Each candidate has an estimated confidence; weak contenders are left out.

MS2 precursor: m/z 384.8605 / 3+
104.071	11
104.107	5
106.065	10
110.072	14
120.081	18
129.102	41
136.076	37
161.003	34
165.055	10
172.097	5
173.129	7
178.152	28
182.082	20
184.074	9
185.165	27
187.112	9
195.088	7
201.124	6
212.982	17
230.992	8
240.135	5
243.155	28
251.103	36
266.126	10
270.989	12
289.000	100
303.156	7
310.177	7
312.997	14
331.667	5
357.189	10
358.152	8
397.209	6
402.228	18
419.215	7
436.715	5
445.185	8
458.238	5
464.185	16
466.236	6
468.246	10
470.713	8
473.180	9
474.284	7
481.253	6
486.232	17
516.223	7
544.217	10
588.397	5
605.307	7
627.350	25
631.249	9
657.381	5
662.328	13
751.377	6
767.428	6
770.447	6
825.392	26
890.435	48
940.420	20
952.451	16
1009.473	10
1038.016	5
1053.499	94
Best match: VIDYGHASKY
How sure: almost certain
PTMs: none | Formula: C53H77N13O16 | Calculated monoisotopic mass: 1151.5611 Da | Precursor error: -1.3 ppm | Matched intensity: 32% | Backbone bonds with an ion: 9 of 9 | From protein: Zinc finger protein 638 (ZNF638, Q14966) | Position in protein: 208-217 | Order not fixed by the main ion series: none
Peak assignments: 1053.499 is y9; 136.076 is imm. Y; 185.165 is a2; 825.392 is y7; 182.082 is y1; 940.420 is y8; 110.072 is imm. H; 662.328 is y6; 468.246 is y4; 266.126 is internal-GHA; 473.180 is internal-DYGH; 358.152 is internal-YGH; 470.713 is y8^2; 310.177 is y2; 605.307 is y5; 303.156 is y5^2; 397.209 is y3; 331.667 is y6^2

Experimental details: Taxonomy: Homo sapiens. Sample details: strain: HCT116; material: colon cancer cells. No protease step here; the peptides were measured undigested. Acquisition was done on Orbitrap Fusion Lumos.